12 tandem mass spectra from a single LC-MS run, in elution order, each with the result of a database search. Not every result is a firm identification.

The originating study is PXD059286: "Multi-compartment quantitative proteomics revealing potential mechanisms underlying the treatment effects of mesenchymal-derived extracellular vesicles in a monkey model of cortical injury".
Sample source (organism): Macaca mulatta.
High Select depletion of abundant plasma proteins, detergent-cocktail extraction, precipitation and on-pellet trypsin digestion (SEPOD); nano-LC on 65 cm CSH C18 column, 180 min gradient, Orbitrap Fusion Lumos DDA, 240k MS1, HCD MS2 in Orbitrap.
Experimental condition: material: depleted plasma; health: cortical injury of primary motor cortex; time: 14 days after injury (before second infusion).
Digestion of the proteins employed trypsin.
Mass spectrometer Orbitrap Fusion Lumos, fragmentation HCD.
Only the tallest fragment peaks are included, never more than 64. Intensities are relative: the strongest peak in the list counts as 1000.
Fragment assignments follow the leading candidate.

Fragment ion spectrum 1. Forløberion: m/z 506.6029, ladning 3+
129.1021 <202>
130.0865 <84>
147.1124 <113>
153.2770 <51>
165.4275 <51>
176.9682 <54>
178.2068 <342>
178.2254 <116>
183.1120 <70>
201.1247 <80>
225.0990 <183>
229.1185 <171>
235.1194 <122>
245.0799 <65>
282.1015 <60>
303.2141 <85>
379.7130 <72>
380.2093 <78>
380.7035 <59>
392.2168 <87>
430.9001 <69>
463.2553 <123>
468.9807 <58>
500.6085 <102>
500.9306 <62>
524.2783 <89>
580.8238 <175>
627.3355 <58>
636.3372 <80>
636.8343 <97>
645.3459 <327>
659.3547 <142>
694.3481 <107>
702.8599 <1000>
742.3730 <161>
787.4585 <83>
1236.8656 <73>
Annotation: y1 +K at 147.1124, y4 +SSA at 392.2168, y5 +A at 463.2553, y10^2 at 524.2783, y11^2 +L at 580.8238, y12^2 +E at 645.3459, y13^2 +D at 702.8599, b2 +LD at 229.1185, b5 +ELR at 627.3355, b6 +D at 742.3730, y1-H2O at 129.1021, y1-NH3 at 130.0865, y8-H2O^2 at 379.7130, y8-NH3^2 at 380.2093, y12-H2O^2 at 636.3372, y12-NH3^2 at 636.8343, y13-NH3^2 at 694.3481, a2 at 201.1247, prec-H2O^3 at 500.6085, prec-NH3^3 at 500.9306
Matches:
  LDELRDQGKASSAK, probability 0.99
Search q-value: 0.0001
Neutral mass: 1516.787 Da

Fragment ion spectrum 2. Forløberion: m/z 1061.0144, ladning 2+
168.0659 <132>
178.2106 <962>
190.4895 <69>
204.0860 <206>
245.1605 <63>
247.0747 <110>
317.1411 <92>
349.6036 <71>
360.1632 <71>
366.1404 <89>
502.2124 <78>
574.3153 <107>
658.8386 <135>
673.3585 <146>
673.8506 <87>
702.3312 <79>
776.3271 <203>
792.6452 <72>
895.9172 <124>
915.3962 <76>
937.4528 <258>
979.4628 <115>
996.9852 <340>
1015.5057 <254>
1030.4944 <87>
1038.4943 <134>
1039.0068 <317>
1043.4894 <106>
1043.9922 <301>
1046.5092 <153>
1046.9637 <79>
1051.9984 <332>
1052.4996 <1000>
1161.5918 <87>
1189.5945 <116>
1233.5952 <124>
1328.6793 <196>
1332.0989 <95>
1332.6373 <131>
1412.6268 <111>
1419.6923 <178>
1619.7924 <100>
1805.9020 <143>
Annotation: y7 at 776.3271, y11 at 1233.5952, y12 +V at 1332.6373, y13 +S at 1419.6923, y15 +SI at 1619.7924, b2 +C[+57.0215]R at 317.1411, b4 +GQ at 502.2124, b6 +SI at 702.3312, b11 at 1189.5945, b12^2 +R at 673.3585, b17^2 at 937.4528, y8-NH3 at 915.3962, b12-NH3 at 1328.6793, b18-NH3^2 at 979.4628, prec-H2O^2 at 1051.9984, prec-NH3^2 at 1052.4996
Matches:
  C[+57.0215]RGQSISVTSIRPC[+57.0215]AAETQ, probability 0.90
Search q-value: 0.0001
Neutral mass: 2120.014 Da

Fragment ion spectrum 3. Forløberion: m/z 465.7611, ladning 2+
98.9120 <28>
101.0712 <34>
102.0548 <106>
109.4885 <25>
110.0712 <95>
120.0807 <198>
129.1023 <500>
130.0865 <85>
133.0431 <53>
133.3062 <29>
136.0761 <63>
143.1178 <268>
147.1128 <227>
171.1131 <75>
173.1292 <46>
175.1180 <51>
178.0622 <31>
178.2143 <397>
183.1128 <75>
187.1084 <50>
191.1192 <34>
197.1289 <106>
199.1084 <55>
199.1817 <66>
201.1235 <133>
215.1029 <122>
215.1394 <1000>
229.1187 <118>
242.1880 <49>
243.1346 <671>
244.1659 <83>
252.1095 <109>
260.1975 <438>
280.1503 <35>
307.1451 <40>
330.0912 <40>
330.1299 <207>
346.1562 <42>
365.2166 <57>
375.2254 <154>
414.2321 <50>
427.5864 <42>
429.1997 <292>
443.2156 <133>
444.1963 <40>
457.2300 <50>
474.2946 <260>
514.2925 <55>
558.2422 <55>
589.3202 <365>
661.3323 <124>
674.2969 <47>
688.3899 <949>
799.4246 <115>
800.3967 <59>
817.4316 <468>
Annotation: y1 +K at 147.1128, y2 +I at 260.1975, y3 +D at 375.2254, y4 +V at 474.2946, y5 +D at 589.3202, y6 +V at 688.3899, y7 +E at 817.4316, b2 +LE at 243.1346, b4 +VD at 457.2300, y1-H2O at 129.1023, y1-NH3 at 130.0865, y2-H2O at 242.1880, y7-H2O at 799.4246, a2 at 215.1394, internal-VD-CO at 187.1084, internal-EV-CO at 201.1235, internal-VD at 215.1029, internal-EV at 229.1187, internal-DVD at 330.1299, internal-VDVD at 429.1997, internal-EVDV at 443.2156, immonium E at 102.0548
Matches:
  LEVDVDIK, probability 0.99
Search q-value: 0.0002
Neutral mass: 929.508 Da

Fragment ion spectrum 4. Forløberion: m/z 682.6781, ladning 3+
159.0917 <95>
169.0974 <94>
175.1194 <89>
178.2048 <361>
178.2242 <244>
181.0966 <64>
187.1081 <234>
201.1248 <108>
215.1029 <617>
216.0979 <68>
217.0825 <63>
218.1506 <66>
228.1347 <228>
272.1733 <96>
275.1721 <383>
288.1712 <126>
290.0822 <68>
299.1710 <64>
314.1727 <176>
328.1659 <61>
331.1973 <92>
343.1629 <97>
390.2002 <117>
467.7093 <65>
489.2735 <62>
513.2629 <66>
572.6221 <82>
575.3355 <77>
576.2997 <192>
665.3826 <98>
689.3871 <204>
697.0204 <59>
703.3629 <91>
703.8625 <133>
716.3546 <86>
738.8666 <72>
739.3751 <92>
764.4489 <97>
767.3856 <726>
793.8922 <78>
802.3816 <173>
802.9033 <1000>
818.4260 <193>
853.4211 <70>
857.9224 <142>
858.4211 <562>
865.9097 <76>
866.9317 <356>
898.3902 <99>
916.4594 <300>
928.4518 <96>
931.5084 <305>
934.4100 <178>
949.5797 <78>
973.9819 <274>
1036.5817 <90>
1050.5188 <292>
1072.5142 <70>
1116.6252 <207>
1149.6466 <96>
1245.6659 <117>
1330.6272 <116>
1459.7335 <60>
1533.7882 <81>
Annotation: y2 +AK at 218.1506, y3 +G at 275.1721, y4 +D at 390.2002, y5 +V at 489.2735, y6 +S at 576.2997, y7 +L at 689.3871, y8 +E at 818.4260, y9 +L at 931.5084, y11 +GK at 1116.6252, y12 +E at 1245.6659, y13^2 +C[+57.0215] at 703.3629, y14^2 +A at 738.8666, y15^2 +G at 767.3856, y16^2 +A at 802.9033, y17^2 +Q at 866.9317, y18^2 +V at 916.4594, y19^2 +D at 973.9819, b2 +VD at 215.1029, b3 +V at 314.1727, b5 +QA at 513.2629, y2-NH3 at 201.1248, y14-NH3 at 1459.7335, y16-H2O^2 at 793.8922, y17-H2O^2 at 857.9224, y17-NH3^2 at 858.4211, a2 at 187.1081, internal-VQ at 228.1347, internal-C[+57.0215]E at 290.0822, internal-VQA at 299.1710, internal-DVQ at 343.1629, y13^2 13C at 703.8625, y14^2 13C at 739.3751
Matches:
  VDVQAGAC[+57.0215]EGKLELSVDGAK, probability 0.99
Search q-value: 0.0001
Neutral mass: 2045.012 Da

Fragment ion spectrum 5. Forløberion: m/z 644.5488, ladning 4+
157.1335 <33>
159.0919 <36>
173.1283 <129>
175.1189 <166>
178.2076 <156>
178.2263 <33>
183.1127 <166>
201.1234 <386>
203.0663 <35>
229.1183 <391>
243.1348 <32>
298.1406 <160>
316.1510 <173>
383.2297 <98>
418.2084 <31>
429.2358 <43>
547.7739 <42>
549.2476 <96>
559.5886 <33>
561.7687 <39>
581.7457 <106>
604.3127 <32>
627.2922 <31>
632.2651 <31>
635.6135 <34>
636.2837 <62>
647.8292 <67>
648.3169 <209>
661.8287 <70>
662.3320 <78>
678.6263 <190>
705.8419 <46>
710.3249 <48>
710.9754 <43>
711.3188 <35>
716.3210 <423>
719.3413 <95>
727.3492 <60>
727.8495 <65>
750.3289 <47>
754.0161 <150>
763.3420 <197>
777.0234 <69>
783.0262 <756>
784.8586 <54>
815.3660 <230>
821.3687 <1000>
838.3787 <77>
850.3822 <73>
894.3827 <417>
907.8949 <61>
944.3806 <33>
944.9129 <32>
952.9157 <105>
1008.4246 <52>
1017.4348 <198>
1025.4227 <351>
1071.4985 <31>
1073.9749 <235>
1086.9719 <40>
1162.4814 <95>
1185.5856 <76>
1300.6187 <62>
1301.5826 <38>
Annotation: y1 +R at 175.1189, y3 +QD at 418.2084, y4 +M at 549.2476, y5 +V at 648.3169, y6 +D at 763.3420, y7 +M at 894.3827, y8 +M at 1025.4227, y9 +H at 1162.4814, y9^2 at 581.7457, y10^2 +T at 632.2651, y13^2 +RQQ at 838.3787, y15^2 +ND at 952.9157, y15^3 at 635.6135, y16^2 +E at 1017.4348, y16^3 at 678.6263, y17^2 +L at 1073.9749, y17^3 at 716.3210, y18^3 +L at 754.0161, y19^3 +S at 783.0262, y20^3 +D at 821.3687, b2 +ID at 229.1183, b3 +S at 316.1510, b4 +L at 429.2358, y16-H2O^2 at 1008.4246, b3-H2O at 298.1406, b11-H2O^2 at 647.8292, a2 at 201.1234, internal-DS at 203.0663, internal-LE at 243.1348
Matches:
  IDSLLENDRQQTHMMDVMQDR, probability 0.99
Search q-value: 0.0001
Neutral mass: 2574.166 Da

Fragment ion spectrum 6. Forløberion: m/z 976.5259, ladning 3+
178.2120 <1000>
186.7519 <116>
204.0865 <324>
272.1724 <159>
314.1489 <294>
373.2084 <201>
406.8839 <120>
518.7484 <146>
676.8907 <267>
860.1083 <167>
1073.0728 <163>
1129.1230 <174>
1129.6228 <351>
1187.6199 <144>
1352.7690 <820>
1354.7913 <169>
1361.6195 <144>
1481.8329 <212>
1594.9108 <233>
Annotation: y2 +PR at 272.1724, y12 at 1352.7690, y12^2 at 676.8907, y13 +E at 1481.8329, y14 +L at 1594.9108, b4 at 314.1489
Matches:
  AGGQIQQTSYSIVLEPQGQTQTKLVPR, probability 0.60
Neutral mass: 2926.556 Da

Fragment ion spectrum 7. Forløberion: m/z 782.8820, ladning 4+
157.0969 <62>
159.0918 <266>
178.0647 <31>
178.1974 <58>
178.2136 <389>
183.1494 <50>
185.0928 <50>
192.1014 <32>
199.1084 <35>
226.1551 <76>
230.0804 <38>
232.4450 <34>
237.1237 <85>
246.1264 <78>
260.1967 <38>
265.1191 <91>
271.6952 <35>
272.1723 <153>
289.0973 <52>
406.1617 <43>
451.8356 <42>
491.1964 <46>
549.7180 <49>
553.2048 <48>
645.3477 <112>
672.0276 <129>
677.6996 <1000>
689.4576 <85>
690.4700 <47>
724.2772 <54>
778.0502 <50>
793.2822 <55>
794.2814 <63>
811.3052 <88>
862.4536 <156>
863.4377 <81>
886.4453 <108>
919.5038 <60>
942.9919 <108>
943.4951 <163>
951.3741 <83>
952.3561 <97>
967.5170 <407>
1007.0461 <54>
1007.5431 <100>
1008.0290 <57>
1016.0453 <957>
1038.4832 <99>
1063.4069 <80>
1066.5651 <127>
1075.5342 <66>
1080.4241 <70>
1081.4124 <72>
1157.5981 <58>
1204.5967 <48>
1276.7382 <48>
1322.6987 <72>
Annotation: y2 +LK at 260.1967, y6 at 689.4576, y11 at 1322.6987, y15^2 at 862.4536, y17^2 +PI at 967.5170, y17^3 at 645.3477, y18^2 +P at 1016.0453, y18^3 at 677.6996, y19^2 +T at 1066.5651, b2 +YT at 265.1191, b4 +C[+57.0215]Q at 553.2048, b6 +GN at 724.2772, b7 +S at 811.3052, y18-H2O^2 at 1007.0461, b7-NH3 at 794.2814, b9-H2O at 1080.4241, b9-NH3 at 1081.4124, a2 at 237.1237, internal-TP at 199.1084, internal-C[+57.0215]Q at 289.0973, immonium W at 159.0918, y18-H2O^2 13C at 1007.5431
Matches:
  YTC[+57.0215]QGNSWTPPISNSLTC[+57.0215]EKDSLTKLK, probability 0.90
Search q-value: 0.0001
Neutral mass: 3127.499 Da

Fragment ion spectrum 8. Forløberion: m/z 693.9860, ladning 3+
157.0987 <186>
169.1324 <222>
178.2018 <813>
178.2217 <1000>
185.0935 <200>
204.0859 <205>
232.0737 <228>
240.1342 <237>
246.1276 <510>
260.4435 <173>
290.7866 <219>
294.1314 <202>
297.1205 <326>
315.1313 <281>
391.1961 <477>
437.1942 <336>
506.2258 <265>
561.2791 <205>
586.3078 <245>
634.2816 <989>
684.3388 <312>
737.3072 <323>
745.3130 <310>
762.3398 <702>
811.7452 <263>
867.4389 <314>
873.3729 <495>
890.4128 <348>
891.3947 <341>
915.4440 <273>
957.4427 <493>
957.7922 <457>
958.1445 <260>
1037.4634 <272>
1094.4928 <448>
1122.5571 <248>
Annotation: y3 +SER at 391.1961, y4 +D at 506.2258, y6 +GA at 634.2816, y7 +Q at 762.3398, y8 +Q at 890.4128, y9 +F at 1037.4634, y10 +G at 1094.4928, b3 +EAN at 315.1313, b8 at 873.3729, y7-NH3 at 745.3130, y8-NH3^2 at 437.1942, b3-H2O at 297.1205
Matches:
  EANVAC[+57.0215]LDLGFQQGADSER, probability 0.99
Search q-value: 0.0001
Neutral mass: 2078.936 Da

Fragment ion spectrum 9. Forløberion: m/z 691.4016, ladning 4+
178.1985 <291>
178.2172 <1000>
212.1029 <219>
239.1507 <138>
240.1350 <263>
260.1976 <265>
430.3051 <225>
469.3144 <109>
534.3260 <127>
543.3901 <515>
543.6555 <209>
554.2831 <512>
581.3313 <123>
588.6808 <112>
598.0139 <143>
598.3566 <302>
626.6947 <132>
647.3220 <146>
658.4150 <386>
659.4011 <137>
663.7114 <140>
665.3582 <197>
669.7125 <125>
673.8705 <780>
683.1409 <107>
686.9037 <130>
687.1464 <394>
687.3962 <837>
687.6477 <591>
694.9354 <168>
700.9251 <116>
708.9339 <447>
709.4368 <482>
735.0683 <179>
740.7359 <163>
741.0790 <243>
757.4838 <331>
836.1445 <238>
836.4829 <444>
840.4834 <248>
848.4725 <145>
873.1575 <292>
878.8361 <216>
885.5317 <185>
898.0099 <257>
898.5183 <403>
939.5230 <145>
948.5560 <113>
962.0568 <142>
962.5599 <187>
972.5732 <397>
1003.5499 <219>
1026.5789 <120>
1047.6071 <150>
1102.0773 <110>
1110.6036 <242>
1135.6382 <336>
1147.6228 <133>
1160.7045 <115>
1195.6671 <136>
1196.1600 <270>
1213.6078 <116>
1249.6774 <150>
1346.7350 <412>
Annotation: y2 +IK at 260.1976, y4 +GL at 430.3051, y5 +I at 543.3901, y6 +D at 658.4150, y7 +V at 757.4838, y8 +Q at 885.5317, y9 +S at 972.5732, y10 +Y at 1135.6382, y11 +N at 1249.6774, y12 +P at 1346.7350, y12^2 at 673.8705, y15^2 +VLH at 848.4725, y16^2 +V at 898.0099, y17^2 +K at 962.0568, y18^2 +E at 1026.5789, y22^3 at 836.1445, y23^3 +Q at 878.8361, b4 at 469.3144, b5 +E at 598.3566, b7 +IE at 840.4834, b9^2 +KV at 534.3260, b12^2 +VLH at 708.9339, b16^2 at 939.5230, b16^3 at 626.6947, b17^2 +Q at 1003.5499, b19^2 +VD at 1110.6036, b19^3 at 740.7359, b21^2 +IG at 1195.6671, y12-NH3^2 at 665.3582, b2-H2O at 239.1507, b2-NH3 at 240.1350, b5-NH3 at 581.3313, prec-H2O^4 at 686.9037, prec-NH3^4 at 687.1464, internal-PN at 212.1029, prec-NH3^4 13C at 687.3962, prec-NH3^4 13C2 at 687.6477, b12^2 13C at 709.4368, y22^3 13C at 836.4829, y16^2 13C at 898.5183, y17^2 13C at 962.5599, b21^2 13C at 1196.1600
Matches:
  KQLVEIEKVVLHPNYSQVDIGLIK, probability 0.99
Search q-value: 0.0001
Neutral mass: 2761.577 Da

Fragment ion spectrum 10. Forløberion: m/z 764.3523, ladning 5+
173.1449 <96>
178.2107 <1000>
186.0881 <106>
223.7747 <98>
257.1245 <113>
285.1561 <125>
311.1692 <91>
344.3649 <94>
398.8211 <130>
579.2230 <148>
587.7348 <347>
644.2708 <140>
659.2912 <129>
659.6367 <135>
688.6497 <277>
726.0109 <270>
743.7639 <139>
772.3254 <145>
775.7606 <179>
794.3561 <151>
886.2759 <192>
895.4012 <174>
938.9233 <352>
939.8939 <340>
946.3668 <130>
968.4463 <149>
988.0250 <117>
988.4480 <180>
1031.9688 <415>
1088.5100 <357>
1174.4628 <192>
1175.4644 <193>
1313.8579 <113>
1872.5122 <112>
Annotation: y6 at 794.3561, y16^2 at 895.4012, y17^2 +S at 938.9233, y18^2 +V at 988.4480, y18^3 at 659.2912, y19^2 +S at 1031.9688, y20^2 +I at 1088.5100, y20^3 at 726.0109, b8 at 946.3668, b10 +NN at 1174.4628, b10^2 at 587.7348, b11^2 +L at 644.2708, b14^2 +ANA at 772.3254, b10-NH3^2 at 579.2230, internal-AN at 186.0881, internal-ANA at 257.1245, internal-NAV at 285.1561, b10 13C at 1175.4644
Matches:
  GMVHDENYNNLANAVISVSGINHDVTSGDHGDYFR, probability 0.90
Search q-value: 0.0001
Neutral mass: 3816.725 Da

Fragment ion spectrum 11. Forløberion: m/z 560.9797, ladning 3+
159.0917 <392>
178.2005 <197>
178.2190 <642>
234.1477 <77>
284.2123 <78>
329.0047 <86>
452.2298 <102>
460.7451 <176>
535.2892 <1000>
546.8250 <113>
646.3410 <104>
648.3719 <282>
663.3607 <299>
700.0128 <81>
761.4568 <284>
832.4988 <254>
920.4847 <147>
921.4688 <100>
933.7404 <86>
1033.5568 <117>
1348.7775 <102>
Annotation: y5 at 535.2892, y6 +L at 648.3719, y7 +L at 761.4568, y8 +A at 832.4988, b6 at 663.3607, b8 +WA at 920.4847, b8^2 at 460.7451, b9 +L at 1033.5568, b6-NH3 at 646.3410, b8-NH3^2 at 452.2298, immonium W at 159.0917
Matches:
  QHQLGVWALLPGSFK, probability 0.90
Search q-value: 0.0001
Neutral mass: 1679.917 Da

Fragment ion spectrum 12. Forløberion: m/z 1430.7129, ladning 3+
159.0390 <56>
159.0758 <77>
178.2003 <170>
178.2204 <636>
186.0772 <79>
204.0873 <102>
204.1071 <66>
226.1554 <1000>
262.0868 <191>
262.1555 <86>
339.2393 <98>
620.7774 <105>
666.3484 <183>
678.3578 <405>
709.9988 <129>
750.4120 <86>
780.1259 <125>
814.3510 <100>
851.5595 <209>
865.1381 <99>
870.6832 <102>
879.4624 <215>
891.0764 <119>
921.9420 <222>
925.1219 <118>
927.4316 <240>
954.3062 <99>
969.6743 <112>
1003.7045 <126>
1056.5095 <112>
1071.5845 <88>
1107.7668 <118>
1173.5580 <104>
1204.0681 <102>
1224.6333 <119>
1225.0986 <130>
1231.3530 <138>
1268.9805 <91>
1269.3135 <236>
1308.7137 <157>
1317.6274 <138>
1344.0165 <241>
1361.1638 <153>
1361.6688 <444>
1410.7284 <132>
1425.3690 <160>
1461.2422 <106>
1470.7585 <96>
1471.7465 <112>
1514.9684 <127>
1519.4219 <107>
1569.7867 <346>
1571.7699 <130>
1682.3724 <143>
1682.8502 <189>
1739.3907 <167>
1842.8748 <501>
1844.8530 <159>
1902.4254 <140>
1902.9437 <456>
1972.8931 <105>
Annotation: y2 +SR at 262.1555, y6 at 678.3578, y11 at 1317.6274, y16 at 1842.8748, y16^2 at 921.9420, y23^2 at 1361.1638, y29^2 at 1682.3724, y33^2 at 1902.4254, b2 +TC[+57.0215] at 262.0868, b7 at 814.3510, b8 +L at 927.4316, b13 at 1470.7585, b14 +V at 1569.7867, b21^2 at 1224.6333, b11-H2O^2 at 620.7774, internal-PLK at 339.2393, internal-PKPDDL at 666.3484, y23^2 13C at 1361.6688
Matches:
  TC[+57.0215]PKPDDLPFSIVVPLKTFYEPGEEITYSC[+57.0215]KPGYVSR, probability 0.90
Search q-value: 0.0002
Neutral mass: 4289.117 Da